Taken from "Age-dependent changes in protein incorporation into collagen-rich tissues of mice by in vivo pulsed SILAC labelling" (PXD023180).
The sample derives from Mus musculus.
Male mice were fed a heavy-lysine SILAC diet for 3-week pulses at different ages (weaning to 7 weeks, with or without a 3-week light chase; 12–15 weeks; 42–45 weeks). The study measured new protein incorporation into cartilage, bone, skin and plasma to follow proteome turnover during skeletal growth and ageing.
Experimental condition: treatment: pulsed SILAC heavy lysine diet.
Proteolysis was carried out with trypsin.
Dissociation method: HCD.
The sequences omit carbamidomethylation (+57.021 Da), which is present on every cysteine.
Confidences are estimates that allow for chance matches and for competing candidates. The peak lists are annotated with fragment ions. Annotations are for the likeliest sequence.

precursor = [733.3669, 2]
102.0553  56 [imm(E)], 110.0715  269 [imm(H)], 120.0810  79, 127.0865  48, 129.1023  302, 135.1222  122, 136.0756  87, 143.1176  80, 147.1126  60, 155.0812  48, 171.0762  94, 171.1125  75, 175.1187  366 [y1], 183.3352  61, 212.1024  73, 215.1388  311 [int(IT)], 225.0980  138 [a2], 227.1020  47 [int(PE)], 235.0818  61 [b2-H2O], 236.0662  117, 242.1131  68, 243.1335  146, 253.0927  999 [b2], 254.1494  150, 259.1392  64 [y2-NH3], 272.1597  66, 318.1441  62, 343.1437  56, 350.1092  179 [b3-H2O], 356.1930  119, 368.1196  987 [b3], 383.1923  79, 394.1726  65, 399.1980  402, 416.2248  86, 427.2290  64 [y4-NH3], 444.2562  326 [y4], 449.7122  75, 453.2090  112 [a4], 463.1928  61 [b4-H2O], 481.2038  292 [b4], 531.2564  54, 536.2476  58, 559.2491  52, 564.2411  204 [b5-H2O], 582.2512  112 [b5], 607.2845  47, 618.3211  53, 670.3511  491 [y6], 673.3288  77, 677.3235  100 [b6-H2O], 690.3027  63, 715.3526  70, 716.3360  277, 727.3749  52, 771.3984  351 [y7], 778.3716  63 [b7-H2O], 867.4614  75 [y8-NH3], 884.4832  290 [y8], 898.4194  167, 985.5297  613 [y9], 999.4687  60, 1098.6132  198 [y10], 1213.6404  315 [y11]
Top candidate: DHDITLTPEPATR
Probability: 0.99
Modified residues: none; Chemical formula: C62H100N18O23; Monoisotopic mass: 1464.7209 Da; Precursor error: -1.1 ppm; Explained intensity: 66%; Bond coverage: 8 of 12; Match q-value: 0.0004; Protein match: Myeloperoxidase (Mpo, P11247); Position in protein: 234-246; Organism: Mus musculus; Precursor neutral mass: 1464.719 Da; Termini: one end was not made by the enzyme